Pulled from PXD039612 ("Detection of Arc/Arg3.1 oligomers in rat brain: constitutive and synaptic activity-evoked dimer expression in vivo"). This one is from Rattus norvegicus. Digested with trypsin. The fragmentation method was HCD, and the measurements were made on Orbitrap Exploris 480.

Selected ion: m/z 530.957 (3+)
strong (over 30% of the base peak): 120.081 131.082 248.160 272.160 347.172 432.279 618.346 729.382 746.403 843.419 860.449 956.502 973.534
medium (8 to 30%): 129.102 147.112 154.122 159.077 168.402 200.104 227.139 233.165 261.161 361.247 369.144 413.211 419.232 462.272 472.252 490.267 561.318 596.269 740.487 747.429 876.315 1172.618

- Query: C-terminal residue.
  It is lysine (K).

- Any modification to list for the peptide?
  The answer is no.

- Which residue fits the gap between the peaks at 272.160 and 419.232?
  gap=147.072; residue=phenylalanine (F); residue mass=147.068

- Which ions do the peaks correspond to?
  y1 +K (147.112), y2 +T (248.160), y3 +I (361.247), y4 +A (432.279), y5 +E (561.318), y6 +G (618.346), y7 +Q (746.403), y8 +N (860.449), y9 +L (973.534), y11 +AQ (1172.618), b2 +SA (159.077), b3 +L (272.160), b4 +F (419.232), b5 +A (490.267), y1-H2O (129.102), y7-NH3 (729.382), y8-NH3 (843.419), b5-H2O (472.252), b9-NH3 (956.502), a2 (131.082), a5 (462.272), int AQ (200.104), int LF-CO (233.165), int LF (261.161), int FAQ (347.172), int LNQG (413.211), imm F (120.081)

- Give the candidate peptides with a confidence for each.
    SALFAQLNQGEAITK | confident